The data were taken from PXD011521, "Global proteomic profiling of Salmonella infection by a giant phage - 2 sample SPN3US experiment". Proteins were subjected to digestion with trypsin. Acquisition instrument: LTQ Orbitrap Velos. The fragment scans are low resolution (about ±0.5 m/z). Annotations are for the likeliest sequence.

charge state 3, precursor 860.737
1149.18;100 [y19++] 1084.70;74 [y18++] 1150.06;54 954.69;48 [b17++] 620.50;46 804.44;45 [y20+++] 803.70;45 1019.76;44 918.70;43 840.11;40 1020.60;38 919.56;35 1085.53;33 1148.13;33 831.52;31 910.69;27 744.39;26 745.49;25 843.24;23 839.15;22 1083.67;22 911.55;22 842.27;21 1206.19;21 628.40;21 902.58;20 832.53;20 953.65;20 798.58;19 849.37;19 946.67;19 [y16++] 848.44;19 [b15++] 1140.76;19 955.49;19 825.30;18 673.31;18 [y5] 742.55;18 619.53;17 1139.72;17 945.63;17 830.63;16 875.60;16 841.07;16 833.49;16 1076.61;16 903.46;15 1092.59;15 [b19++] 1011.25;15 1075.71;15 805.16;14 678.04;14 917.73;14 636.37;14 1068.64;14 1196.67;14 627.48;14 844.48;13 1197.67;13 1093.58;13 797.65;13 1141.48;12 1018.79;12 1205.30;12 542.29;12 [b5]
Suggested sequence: GLIEEM(ox)ASAYEDP(ox)KEVIEFYSK
Confidence: 45%
Could also be: none of these [55%]
Precursor neutral mass: 2579.189 Da